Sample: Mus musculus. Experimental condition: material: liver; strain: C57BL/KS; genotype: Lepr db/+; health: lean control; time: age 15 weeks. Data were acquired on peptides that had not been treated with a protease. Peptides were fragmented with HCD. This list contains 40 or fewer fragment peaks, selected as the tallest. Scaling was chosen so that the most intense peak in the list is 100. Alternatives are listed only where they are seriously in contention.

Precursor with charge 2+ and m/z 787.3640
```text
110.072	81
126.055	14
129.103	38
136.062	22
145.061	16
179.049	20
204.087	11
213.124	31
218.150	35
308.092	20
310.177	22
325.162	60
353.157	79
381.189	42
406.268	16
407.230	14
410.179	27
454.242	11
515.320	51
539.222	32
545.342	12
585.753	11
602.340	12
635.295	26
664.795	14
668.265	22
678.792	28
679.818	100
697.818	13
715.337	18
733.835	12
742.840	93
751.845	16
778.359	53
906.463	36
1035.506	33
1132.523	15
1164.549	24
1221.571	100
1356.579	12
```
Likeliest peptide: SGAHGEEGSARMWKA
Chance of being right: 99%
PTMs: none; Elemental formula: C65H100N22O22S; Theoretical neutral mass: 1572.7103 Da; Error: +2.0 ppm; Matched intensity: 67%; Bond coverage: 9 of 14; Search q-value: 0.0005; Protein match: Cytochrome c oxidase subunit 6A1, mitochondrial (Cox6a1, P43024); Protein positions: 28-42; Neutral mass: 1572.713 Da; Residues the ladder does not order: S1-G2, G8-M12
Marked peaks: Imm-H = 110.072, b2 = 145.061, y2 = 218.150, a4 = 325.162, b4 = 353.157, b5 = 410.179, b6 = 539.222, b12^2 = 585.753, b7 = 668.265, b13^2 = 678.792, y12^2 = 679.818, y13^2 = 715.337, b14-H2O^2 = 733.835, b14^2 = 742.840, precursor-H2O^2 = 778.359, y8 = 906.463, y9 = 1035.506, y10 = 1164.549, y11 = 1221.571, b13 = 1356.579